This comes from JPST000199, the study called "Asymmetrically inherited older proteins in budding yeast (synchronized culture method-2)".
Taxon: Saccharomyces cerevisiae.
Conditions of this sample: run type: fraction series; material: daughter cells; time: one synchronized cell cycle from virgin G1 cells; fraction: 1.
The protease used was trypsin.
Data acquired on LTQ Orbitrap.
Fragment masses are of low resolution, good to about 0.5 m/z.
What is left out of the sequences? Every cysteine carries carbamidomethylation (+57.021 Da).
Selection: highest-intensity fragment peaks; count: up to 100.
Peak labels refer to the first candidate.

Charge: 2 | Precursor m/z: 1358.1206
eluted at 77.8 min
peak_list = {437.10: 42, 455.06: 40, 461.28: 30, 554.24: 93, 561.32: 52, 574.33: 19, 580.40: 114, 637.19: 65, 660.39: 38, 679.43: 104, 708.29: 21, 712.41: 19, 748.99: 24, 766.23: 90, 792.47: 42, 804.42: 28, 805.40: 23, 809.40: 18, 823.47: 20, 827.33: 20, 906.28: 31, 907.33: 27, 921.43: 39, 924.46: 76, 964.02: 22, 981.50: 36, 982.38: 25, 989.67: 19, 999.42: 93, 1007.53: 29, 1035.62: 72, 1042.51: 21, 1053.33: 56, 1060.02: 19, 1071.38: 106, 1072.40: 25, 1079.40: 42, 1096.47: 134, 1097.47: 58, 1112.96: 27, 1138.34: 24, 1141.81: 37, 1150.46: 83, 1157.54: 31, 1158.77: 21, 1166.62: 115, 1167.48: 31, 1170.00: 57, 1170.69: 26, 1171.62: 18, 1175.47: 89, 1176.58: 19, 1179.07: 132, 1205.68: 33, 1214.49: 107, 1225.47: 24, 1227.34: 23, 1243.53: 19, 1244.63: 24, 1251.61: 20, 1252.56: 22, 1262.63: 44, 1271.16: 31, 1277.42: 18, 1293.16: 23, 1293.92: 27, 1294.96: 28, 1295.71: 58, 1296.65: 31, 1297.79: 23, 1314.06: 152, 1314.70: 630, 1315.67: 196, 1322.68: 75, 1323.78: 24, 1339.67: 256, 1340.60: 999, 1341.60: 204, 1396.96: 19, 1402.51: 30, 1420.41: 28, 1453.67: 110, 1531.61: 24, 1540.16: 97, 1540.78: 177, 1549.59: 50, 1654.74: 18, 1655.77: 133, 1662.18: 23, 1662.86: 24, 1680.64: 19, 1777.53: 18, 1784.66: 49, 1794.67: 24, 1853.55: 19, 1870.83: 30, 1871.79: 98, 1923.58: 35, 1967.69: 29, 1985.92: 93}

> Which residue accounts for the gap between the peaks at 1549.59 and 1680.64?
They sit 131.05 apart, and that matches methionine (M) (residue mass 131.04).

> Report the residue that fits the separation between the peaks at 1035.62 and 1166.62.
Gap of 131.00 observed, consistent with residue mass 131.04 for methionine (M).

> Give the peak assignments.
580.40 → y5
679.43 → y6
792.47 → y7
921.43 → y8
1035.62 → y9
1166.62 → y10
1295.71 → y11
1453.67 → y13
1540.78 → y14
1655.77 → y15
1871.79 → y17
1985.92 → y18
1150.46 → y22++
1179.07 → y23++
1214.49 → y24++
1271.16 → y25++
1314.70 → y26++
1175.47 → b13
1549.59 → b17
1680.64 → b18
1794.67 → b19
712.41 → b9-H2O
827.33 → b10-NH3
1042.51 → b12-H2O
1157.54 → b13-H2O
1244.63 → b14-H2O
1402.51 → b16-H2O
1531.61 → b17-H2O
574.33 → a7
1167.48 → y10 13C
1176.58 → b13 13C
1296.65 → y11 13C

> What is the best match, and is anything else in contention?
SSIAGGEGANSEDSGTEMNEIVLQADK[Label:13C(6)]
Estimated confidence: very high

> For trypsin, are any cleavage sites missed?
No missed cleavages.